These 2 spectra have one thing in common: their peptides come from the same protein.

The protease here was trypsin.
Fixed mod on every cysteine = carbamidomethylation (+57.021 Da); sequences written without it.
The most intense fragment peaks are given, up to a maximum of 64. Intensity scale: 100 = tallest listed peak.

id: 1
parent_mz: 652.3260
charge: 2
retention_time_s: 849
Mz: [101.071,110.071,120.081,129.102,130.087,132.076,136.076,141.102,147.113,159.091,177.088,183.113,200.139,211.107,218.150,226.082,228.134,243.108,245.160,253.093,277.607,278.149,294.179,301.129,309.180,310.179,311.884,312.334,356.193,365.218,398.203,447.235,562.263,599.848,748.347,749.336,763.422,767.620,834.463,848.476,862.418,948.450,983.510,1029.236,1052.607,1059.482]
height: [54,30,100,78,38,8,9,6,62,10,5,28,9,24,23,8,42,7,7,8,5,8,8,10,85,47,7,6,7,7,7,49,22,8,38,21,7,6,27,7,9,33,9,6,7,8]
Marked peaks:
147.113: y_1 +K
310.179: y_2 +Y
447.235: y_3 +H
562.263: y_4 +D
748.347: y_5 +W
948.450: y_7 +SL
228.134: b_2 +LN
356.193: b_3 +Q
129.102: y_1-18
130.087: y_1-17
1059.482: y_8-17
211.107: b_2-17
200.139: a_2
243.108: internal NQ
253.093: internal DH
301.129: internal HY
101.071: immonium Q
110.071: immonium H
136.076: immonium Y
159.091: immonium W
Proposed peptides:
- LNQSLWDHYK (prob. 99%)

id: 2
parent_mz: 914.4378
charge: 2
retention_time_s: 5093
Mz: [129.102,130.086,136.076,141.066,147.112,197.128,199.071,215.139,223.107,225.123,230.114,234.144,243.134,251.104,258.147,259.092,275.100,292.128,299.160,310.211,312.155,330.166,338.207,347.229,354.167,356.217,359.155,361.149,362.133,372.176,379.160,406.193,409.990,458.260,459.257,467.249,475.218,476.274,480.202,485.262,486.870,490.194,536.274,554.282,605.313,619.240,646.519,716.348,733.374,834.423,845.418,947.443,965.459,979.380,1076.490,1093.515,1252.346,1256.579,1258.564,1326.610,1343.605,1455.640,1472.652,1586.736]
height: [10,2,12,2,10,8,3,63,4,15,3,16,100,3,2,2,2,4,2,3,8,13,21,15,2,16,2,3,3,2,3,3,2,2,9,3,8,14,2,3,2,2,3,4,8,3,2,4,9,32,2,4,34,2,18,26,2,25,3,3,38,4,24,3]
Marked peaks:
147.112: y_1 +K
234.144: y_2 +S
347.229: y_3 +L
476.274: y_4 +E
605.313: y_5 +E
733.374: y_6 +Q
834.423: y_7 +T
965.459: y_8 +M
1093.515: y_9 +Q
1256.579: y_10 +Y
1343.605: y_11 +S
1472.652: y_12 +E
243.134: b_2 +EL
356.217: b_3 +L
485.262: b_4 +E
129.102: y_1-18
130.086: y_1-17
458.260: y_4-18
716.348: y_6-17
947.443: y_8-18
1076.490: y_9-17
1455.640: y_12-17
225.123: b_2-18
338.207: b_3-18
467.249: b_4-18
554.282: b_5-18
215.139: a_2
223.107: internal SY-28
230.114: internal TQ
251.104: internal SY
259.092: internal EE
292.128: internal YQ
312.155: internal LES-18
330.166: internal LES
354.167: internal EEL-18
359.155: internal TQE
361.149: internal SYQ-18
372.176: internal EEL
379.160: internal SYQ
490.194: internal MTQE
136.076: immonium Y
Proposed peptides:
- ELLESYQMTQEELSK (prob. 99%)

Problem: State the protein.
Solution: Probable chromosome-partitioning protein ParB (parB, O25758, Helicobacter pylori).

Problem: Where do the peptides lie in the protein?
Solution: ELLESYQMTQEELSK (139-153), LNQSLWDHYK (252-261).

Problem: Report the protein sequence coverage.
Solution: 9%, that is 25 of 290 residues.